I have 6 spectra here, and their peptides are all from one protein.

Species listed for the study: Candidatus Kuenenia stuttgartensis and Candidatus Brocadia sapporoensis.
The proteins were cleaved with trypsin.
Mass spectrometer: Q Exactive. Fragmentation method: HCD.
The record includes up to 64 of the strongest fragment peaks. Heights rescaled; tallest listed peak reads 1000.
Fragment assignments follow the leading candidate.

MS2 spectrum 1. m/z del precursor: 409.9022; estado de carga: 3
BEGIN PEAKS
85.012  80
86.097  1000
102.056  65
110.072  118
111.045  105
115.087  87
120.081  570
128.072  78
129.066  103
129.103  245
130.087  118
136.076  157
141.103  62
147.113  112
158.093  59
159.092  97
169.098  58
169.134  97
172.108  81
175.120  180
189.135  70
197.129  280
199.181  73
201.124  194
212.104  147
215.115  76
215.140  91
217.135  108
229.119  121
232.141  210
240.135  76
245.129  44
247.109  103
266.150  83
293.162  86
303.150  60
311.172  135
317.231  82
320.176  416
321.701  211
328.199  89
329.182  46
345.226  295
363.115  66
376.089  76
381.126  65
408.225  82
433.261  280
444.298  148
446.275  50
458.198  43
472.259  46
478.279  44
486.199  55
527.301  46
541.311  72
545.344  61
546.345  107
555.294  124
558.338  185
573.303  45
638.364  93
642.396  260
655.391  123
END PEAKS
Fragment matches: 175.120 = y1 +R | 232.141 = y2 +G | 345.226 = y3 +L | 444.298 = y4 +V | 558.338 = y5 +N | 655.391 = y6 +P | 328.199 = y6(2+) | 329.182 = b3 +EKA | 573.303 = b5 +PF | 158.093 = y1-17 | 215.115 = y2-17 | 541.311 = y5-17 | 638.364 = y6-17 | 240.135 = b2-18 | 311.172 = b3-18 | 408.225 = b4-18 | 555.294 = b5-18 | 102.056 = a1 | 141.103 = internal-AP-28 | 169.098 = internal-AP | 212.104 = internal-PN | 217.135 = internal-PF-28 | 245.129 = internal-PF | 86.097 = imm L/I | 120.081 = imm F
Potential peptides:
#1 EKAPFPNVLGR (near certain, 99%)

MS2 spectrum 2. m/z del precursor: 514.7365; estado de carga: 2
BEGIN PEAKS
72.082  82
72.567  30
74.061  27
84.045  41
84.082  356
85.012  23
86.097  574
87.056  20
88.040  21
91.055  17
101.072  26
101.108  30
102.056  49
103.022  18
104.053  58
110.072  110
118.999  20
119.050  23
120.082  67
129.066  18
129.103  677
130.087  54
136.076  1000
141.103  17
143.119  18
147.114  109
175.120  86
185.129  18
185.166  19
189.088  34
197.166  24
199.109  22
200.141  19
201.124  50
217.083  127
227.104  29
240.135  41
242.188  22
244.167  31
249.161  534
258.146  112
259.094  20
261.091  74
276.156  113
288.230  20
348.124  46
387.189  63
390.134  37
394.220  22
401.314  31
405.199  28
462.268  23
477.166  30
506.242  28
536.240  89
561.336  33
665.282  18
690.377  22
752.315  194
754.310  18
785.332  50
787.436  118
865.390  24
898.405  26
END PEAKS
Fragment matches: 147.114 = y1 +K | 276.156 = y2 +E | 405.199 = y3 +E | 536.240 = y4 +M | 665.282 = y5 +E | 752.315 = y6 +S | 129.103 = y1-18 | 130.087 = y1-17 | 258.146 = y2-18 | 387.189 = y3-18 | 249.161 = a2 | 189.088 = internal-SE-28 | 201.124 = internal-IS | 217.083 = internal-SE | 259.094 = internal-EE | 261.091 = internal-EM | 348.124 = internal-SEM | 390.134 = internal-EME | 477.166 = internal-SEME | 84.045 = imm E-18 | 84.082 = imm K-17 | 86.097 = imm L/I | 101.108 = imm K | 102.056 = imm E | 104.053 = imm M | 136.076 = imm Y
Potential peptides:
#1 YISEMEEK (near certain, 99%)

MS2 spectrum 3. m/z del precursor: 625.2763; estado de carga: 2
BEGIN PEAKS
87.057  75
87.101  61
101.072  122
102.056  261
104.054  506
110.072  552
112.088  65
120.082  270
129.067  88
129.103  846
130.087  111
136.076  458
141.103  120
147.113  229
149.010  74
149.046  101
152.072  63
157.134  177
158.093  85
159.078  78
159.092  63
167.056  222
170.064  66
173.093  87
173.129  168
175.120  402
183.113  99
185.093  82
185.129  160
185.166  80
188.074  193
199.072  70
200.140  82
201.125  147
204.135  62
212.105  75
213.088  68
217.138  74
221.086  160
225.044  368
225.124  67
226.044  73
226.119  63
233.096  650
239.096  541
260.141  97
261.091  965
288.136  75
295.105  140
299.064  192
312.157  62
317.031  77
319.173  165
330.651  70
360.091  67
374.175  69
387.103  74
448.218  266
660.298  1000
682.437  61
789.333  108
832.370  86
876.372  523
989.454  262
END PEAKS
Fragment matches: 175.120 = y1 +R | 319.173 = y3 +SG | 448.218 = y4 +E | 660.298 = y6 +PD | 330.651 = y6(2+) | 789.333 = y7 +E | 876.372 = y8 +S | 989.454 = y9 +L | 261.091 = b2 +ME | 374.175 = b3 +L | 158.093 = y1-17 | 233.096 = a2 | 102.056 = imm E | 104.054 = imm M | 112.088 = imm R-17
Potential peptides:
#1 MELSEPDESGR (near certain, 99%)

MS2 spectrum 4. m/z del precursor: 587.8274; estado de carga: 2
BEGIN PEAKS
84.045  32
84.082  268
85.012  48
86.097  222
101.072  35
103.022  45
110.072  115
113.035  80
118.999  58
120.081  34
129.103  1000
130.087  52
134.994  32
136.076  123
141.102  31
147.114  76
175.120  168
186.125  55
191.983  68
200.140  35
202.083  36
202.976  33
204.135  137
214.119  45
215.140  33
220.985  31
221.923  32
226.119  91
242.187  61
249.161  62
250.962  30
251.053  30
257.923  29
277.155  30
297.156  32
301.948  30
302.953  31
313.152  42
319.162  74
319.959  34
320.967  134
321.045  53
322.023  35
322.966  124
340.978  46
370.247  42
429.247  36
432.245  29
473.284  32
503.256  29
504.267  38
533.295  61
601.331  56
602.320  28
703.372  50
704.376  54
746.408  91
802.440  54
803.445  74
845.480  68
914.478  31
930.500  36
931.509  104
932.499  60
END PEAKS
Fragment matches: 147.114 = y1 +K | 204.135 = y2 +G | 319.162 = y3 +D | 432.245 = y4 +I | 533.295 = y5 +T | 746.408 = y7 +NV | 845.480 = y8 +V | 202.083 = b2 +SN | 429.247 = b4 +KV | 129.103 = y1-18 | 130.087 = y1-17 | 186.125 = y2-18 | 313.152 = b3-17 | 84.082 = imm K-17 | 86.097 = imm L/I
Potential peptides:
#1 SNKVNVTIDGK (near certain, 99%)

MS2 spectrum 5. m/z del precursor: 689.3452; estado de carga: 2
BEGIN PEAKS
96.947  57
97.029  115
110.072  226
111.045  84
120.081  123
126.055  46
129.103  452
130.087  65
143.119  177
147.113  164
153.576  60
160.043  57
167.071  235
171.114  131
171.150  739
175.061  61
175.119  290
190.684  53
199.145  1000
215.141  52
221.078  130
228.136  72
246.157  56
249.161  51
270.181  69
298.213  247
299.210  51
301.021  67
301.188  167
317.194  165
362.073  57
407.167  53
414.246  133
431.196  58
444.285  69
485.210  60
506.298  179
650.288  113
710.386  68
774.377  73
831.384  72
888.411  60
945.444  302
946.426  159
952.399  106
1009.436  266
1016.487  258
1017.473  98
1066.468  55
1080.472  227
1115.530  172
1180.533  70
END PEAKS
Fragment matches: 175.119 = y1 +R | 246.157 = y2 +A | 317.194 = y3 +A | 650.288 = y6 +AM[Oxidation]D | 1009.436 = y11 | 1080.472 = y12 +A | 199.145 = b2 +VV | 298.213 = b3 +V | 774.377 = y8-64 | 945.444 = y11-64 | 710.386 = b9-18 | 171.150 = a2 | 143.119 = internal-VA-28 | 171.114 = internal-VA | 228.136 = internal-VAG | 270.181 = internal-VVA
Potential peptides:
#1 VVVAGGGSTAM[Oxidation]DAAR (near certain, 99%)

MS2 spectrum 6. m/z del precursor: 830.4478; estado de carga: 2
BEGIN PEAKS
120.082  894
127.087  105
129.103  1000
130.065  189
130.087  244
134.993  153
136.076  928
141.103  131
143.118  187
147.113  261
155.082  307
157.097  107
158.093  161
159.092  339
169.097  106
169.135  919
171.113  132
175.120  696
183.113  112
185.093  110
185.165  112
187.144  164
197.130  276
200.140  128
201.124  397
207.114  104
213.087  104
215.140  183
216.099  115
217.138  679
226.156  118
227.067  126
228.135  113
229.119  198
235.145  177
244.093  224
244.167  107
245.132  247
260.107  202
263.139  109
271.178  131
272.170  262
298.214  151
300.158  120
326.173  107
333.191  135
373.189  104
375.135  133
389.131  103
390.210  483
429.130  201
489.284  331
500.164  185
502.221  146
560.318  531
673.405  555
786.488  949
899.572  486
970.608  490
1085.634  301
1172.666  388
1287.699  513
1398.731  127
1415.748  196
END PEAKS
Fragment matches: 175.120 = y1 +R | 333.191 = y3 +AS | 390.210 = y4 +G | 489.284 = y5 +V | 560.318 = y6 +A | 673.405 = y7 +L | 786.488 = y8 +L | 899.572 = y9 +I | 970.608 = y10 +A | 1085.634 = y11 +D | 1172.666 = y12 +S | 1287.699 = y13 +D | 1415.748 = y14 +Q | 245.132 = b2 +IM | 373.189 = b3 +Q | 1398.731 = b14 | 158.093 = y1-17 | 217.138 = a2 | 129.103 = internal-VG-28 | 143.118 = internal-AV-28 | 157.097 = internal-VG | 171.113 = internal-AV | 216.099 = internal-GAS | 228.135 = internal-AVG | 244.093 = internal-QD | 260.107 = internal-MQ | 298.214 = internal-AIL | 300.158 = internal-DAI | 375.135 = internal-MQD | 389.131 = internal-DSDA
Potential peptides:
#1 IMQDSDAILLAVGASR (near certain, 99%)

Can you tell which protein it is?
Putative NAD(P) oxidoreductase, FAD-containing subunit (KsCSTR_46790, Q1PW50, Kuenenia stuttgartiensis).

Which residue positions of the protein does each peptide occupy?
SNKVNVTIDGK (2-12), EKAPFPNVLGR (138-148), YISEMEEK (175-182), IMQDSDAILLAVGASR (280-295), VVVAGGGSTAMDAAR (331-345), MELSEPDESGR (405-415).

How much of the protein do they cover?
72 of 693 residues, which is 10%.